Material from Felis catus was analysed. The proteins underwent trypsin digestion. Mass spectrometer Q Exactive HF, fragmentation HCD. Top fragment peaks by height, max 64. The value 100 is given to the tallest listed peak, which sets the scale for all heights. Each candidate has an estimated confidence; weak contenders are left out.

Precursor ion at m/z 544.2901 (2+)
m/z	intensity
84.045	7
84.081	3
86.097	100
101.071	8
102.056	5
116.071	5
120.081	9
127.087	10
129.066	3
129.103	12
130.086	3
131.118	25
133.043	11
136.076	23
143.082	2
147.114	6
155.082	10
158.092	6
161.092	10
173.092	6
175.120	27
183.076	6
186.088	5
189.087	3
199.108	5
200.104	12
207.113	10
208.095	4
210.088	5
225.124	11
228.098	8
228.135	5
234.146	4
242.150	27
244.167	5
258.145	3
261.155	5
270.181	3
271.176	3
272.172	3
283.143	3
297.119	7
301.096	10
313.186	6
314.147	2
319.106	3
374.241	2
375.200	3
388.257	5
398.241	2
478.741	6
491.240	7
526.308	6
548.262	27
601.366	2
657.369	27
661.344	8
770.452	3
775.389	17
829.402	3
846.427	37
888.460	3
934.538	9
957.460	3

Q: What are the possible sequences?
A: IQANLGGC(cam)VR
Confidence: secure

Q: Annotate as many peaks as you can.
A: Imm-L/I = 86.10 | y(8)+ = 846.43 | b(2)+ = 242.15 | y(1)+ = 175.12 | y(5)+ = 548.26 | y(7)+ = 775.39 | int. QA = 200.10 | Imm-C(cam) = 133.04 | b(2)-NH3+ = 225.12 | Imm-Q = 101.07 | y(6)+ = 661.34 | Imm-Q-NH3 = 84.05 | y(4)+ = 491.24 | b(3)+ = 313.19 | y(1)-NH3+ = 158.09 | int. AN = 186.09 | int. NL = 228.14 | y(9)-NH3+ = 957.46 | y(8)-NH3+ = 829.40 | int. QAN = 314.15

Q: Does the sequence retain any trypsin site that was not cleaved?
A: It has none.